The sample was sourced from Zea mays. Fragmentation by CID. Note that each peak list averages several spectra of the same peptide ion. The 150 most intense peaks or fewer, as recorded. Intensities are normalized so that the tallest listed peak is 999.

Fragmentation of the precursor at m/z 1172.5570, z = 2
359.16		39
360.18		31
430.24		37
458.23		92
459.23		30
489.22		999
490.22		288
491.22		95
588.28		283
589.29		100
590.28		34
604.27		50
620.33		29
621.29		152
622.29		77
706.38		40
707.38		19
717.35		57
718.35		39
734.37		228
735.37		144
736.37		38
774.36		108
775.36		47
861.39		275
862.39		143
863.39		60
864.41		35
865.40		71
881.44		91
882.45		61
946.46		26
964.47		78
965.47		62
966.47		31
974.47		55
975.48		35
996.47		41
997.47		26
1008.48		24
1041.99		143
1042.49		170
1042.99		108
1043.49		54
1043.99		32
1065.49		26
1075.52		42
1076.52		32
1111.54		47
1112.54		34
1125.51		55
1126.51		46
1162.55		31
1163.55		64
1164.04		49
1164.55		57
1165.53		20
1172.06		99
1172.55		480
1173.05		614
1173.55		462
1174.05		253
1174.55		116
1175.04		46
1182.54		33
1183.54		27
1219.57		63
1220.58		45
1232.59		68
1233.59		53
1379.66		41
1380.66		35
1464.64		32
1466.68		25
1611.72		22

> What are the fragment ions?
y4 = 489.22, y5 +V = 588.28, y6 +W = 774.36, y7 +S = 861.39, y8 +I = 974.47, y9 +T = 1075.52, y10 +S = 1162.55, y11 +G = 1219.57, y18²⁺ = 1041.99, b3 +FNP = 359.16, b4 +V = 458.23, b5 +Y = 621.29, b6 +L = 734.37, b7 +F = 881.44, b8 +D = 996.47, b9 +E = 1125.51, b10 +G = 1182.54, b5-NH3 = 604.27, b6-NH3 = 717.35, b7-NH3 = 864.41, a4 = 430.24, a6 = 706.38, p-H2O²⁺ = 1163.55, p²⁺ = 1172.55, PVY internal = 360.18, PVYLF internal = 620.33, b4 isotope = 459.23, y4 isotope = 490.22, y4 2nd isotope = 491.22, y5 isotope = 589.29, y5 2nd isotope = 590.28, b5 isotope = 622.29, a6 isotope = 707.38, b6-NH3 isotope = 718.35, b6 isotope = 735.37, b6 2nd isotope = 736.37, y6 isotope = 775.36, y7 isotope = 862.39, y7 2nd isotope = 863.39, b7 isotope = 882.45, y8 isotope = 975.48, b8 isotope = 997.47, y18²⁺ isotope = 1042.49, y18²⁺ 2nd isotope = 1042.99, y18²⁺ 3rd isotope = 1043.49, y9 isotope = 1076.52, b9 isotope = 1126.51, p-H2O²⁺ isotope = 1164.04, p-H2O²⁺ 2nd isotope = 1164.55, p²⁺ isotope = 1173.05, p²⁺ 2nd isotope = 1173.55, p²⁺ 3rd isotope = 1174.05, b10 isotope = 1183.54, y11 isotope = 1220.58

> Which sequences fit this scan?
- FNPVYLFDEGSTISWVPC(cam)GR [confident, 98%]

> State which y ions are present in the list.
y4, y5, y6, y7, y8, y9, y10, y11 and y18.

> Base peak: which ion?
m/z 489.22 is identified as y4, representing the last 4 residues (PCGR), charge 1+.